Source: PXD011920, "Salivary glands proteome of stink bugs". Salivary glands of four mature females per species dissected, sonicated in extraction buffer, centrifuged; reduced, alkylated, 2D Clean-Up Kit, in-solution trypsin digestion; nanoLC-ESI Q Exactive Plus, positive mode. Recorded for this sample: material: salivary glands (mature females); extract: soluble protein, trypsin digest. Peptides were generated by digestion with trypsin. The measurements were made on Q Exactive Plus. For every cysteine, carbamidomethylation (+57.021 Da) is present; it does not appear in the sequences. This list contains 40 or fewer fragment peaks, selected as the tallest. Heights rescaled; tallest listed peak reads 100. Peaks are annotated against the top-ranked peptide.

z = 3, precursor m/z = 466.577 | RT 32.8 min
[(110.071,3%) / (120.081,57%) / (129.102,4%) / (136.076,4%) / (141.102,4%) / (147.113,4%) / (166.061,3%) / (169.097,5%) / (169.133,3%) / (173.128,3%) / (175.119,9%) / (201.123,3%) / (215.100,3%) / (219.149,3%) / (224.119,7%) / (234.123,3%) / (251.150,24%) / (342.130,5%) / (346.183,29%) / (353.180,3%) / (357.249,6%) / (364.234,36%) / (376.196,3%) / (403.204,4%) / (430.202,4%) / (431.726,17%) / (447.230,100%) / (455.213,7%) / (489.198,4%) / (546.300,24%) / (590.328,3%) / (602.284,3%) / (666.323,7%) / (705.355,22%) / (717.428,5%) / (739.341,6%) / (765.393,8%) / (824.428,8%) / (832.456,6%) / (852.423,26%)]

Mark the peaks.
447.23 [y4]; 120.08 [immonium F]; 364.23 [b3]; 346.18 [y3]; 852.42 [b7]; 251.15 [b2]; 546.30 [y5]; 705.36 [b6]; 175.12 [y1]; 824.43 [a7]; 455.21 [internal LPED]; 224.12 [y4++]; 342.13 [internal PED]; 489.20 [internal PEDF]; 430.20 [y4-NH3]; 353.18 [b6++]; 110.07 [immonium H]; 173.13 [internal VT-CO]; 590.33 [b5]; 201.12 [internal VT]

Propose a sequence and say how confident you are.
IHLPEDFVTGNR (prob. 0.99)